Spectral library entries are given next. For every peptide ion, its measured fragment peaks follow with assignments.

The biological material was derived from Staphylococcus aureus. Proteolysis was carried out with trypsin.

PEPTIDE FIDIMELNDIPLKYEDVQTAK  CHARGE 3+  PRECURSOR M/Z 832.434
201.1238 16 y2-NH3
218.1501 8 y2
228.1345 6 internal-LN
229.1191 13 internal-ID
233.1655 100 a2
261.0899 9 internal-ME
261.1607 32 b2
279.1019 6
293.1124 8 internal-YE
318.1442 8
319.1978 11 y3
339.2390 8 internal-PLK
343.1603 11 internal-LND
346.1383 13
355.0696 8
360.1585 8 internal-DIM
373.2080 11
374.1737 7 internal-IME
376.1877 62 b3
408.1410 22 internal-YED
430.2304 41 y4-NH3
447.2580 6 y4
461.2758 10
472.2048 7 internal-ELND
475.1814 9
489.2004 16 internal-DIME
507.2257 7
529.2983 10 y5-NH3
546.3290 16 y5
590.2117 33
603.2427 12
646.3505 16 y11 2+
689.2765 18
702.8916 8 y12 2+
715.3758 11
716.3741 11
746.3708 7 internal-PLKYED
790.3929 7 y7
802.3604 8
803.3627 10
817.4257 10 y14 2+
844.4216 22 b7-H2O
845.4325 32
873.9642 14 y15 2+
938.4943 18 y16 2+
953.4554 18 y8
957.5063 30
958.5092 44
1004.0156 25 y17 2+
1056.5547 7
1057.5828 10
1060.5601 13 y18 2+
1061.0490 9
1061.5377 6
1081.5543 11 y9
1109.5581 9 y19-NH3 2+
1118.0664 36 y19 2+
1171.5978 9
1172.6080 19
1175.1144 7
1291.6940 64 y11
1396.7501 9
1404.7568 11
1633.8397 9 y14
Confidence: firm

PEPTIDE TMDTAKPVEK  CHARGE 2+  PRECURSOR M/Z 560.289
80.0551 14
84.0817 52 Imm-K-NH3
95.3823 13
97.7241 18
97.9696 14
105.0344 51
119.3259 14
129.1025 74 y1-H2O
130.0874 19 y1-NH3
145.9266 15
147.1142 47 y1
157.0982 66
167.6930 15
205.1007 100 a2
233.0966 33 b2
235.0757 16
244.1302 34
276.1555 18 y2
307.0579 17
317.2208 44
414.2386 63
432.2498 53
472.2798 58 y4
509.7740 22 y9 2+
542.3337 56
546.9606 17
600.3760 23 y5
887.4930 51 y8
Confidence: firm

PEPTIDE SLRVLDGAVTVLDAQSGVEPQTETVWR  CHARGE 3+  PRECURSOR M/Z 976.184
201.1236 6 b2
210.0255 3
216.0984 3 internal-QS
219.1138 4
226.1194 5 internal-PQ
229.1188 4 internal-LD
272.1729 4
315.1301 3 internal-DAQ
318.1816 18
327.1678 3 internal-PQT
328.1879 4 internal-VLD
361.1995 16 y2
373.1714 3 internal-SGVE
428.2138 3 internal-LDAQ
429.2334 6 internal-TVLD
431.2659 14
460.2722 5 y3
497.7884 22 b10-H2O 2+
500.2607 5
506.7943 9 b10 2+
508.7632 19 y8 2+
547.3237 20 b11-H2O 2+
556.3259 6 b11 2+
561.3160 13 y4
569.3767 4 b5
670.3818 7 b13 2+
684.4051 18 b6
690.3608 6 y5
704.3857 3
791.4091 13 y6
812.4662 13 b8
813.4598 8
832.9564 3 b17-H2O 2+
855.4736 3
883.5477 4
911.5343 27 b9
919.4623 3 y7
927.4656 3
968.5538 4
994.5717 15 b10-H2O
1012.5845 17 b10
1016.5192 100 y8
1083.6622 4 a11
1111.6527 29 b11
1127.5576 3 y9-H2O
1145.5613 48 y9
1224.7363 16 b12
1244.6302 13 y10
1301.6544 37 y11
1339.7638 22 b13
1370.6823 3 y12-H2O
1388.6860 36 y12
1407.7640 37
1410.7974 14 b14
1499.7418 5
1500.7167 3
1516.7355 11 y13
1520.8431 3 b15-H2O
1538.8586 9 b15
1587.7848 5 y14
1702.7996 9 y15
1781.9703 5 b18
1815.8938 4 y16
1911.0310 13 b19
Confidence: firm